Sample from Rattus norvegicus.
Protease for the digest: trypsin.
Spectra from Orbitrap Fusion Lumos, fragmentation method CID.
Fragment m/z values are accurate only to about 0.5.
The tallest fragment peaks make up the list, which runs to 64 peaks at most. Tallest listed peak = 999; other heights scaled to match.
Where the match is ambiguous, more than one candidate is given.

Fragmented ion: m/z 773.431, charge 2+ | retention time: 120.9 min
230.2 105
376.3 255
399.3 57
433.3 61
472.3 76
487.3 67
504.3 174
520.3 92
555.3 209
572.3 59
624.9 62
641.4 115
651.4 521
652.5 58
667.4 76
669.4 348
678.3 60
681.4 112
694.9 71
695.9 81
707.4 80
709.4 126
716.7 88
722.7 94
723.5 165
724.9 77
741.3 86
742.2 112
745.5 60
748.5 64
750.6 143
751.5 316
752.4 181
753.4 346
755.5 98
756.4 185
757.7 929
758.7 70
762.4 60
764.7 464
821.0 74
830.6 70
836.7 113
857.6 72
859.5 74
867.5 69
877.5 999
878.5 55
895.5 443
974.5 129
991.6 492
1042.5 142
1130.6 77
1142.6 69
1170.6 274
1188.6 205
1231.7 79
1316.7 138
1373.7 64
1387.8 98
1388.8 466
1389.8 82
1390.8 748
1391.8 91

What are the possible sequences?
[Acetyl]-AALTRNPEFQK[TMT6plex]
Conf.: firm
Close rivals: nothing close

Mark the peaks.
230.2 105 ?
376.3 255 y1
399.3 57 b4
433.3 61 ?
472.3 76 ?
487.3 67 ?
504.3 174 y2
520.3 92 ?
555.3 209 b5
572.3 59 ?
624.9 62 y8++
641.4 115 a6
651.4 521 y3
652.5 58 ?
667.4 76 ?
669.4 348 b6
678.3 60 ?
681.4 112 y9++
694.9 71 ?
695.9 81 ?
707.4 80 ?
709.4 126 ?
716.7 88 ?
722.7 94 ?
723.5 165 ?
724.9 77 ?
741.3 86 ?
742.2 112 ?
745.5 60 ?
748.5 64 b7-H2O
750.6 143 ?
751.5 316 ?
752.4 181 ?
753.4 346 ?
755.5 98 ?
756.4 185 ?
757.7 929 ?
758.7 70 ?
762.4 60 y4-H2O
764.7 464 parent-H2O++
821.0 74 ?
830.6 70 ?
836.7 113 ?
857.6 72 ?
859.5 74 y5-H2O
867.5 69 a8
877.5 999 y5
878.5 55 ?
895.5 443 b8
974.5 129 y6-NH3
991.6 492 y6
1042.5 142 b9
1130.6 77 y7-NH3
1142.6 69 a10
1170.6 274 b10
1188.6 205 ?
1231.7 79 y8-NH3
1316.7 138 ?
1373.7 64 ?
1387.8 98 ?
1388.8 466 ?
1389.8 82 ?
1390.8 748 ?
1391.8 91 ?

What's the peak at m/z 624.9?
Peak at m/z 624.9, assigned y8++: the last 8 residues (TRNPEFQK), charge 2+.

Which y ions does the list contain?
y1, y2, y3, y5, y6, y8 and y9.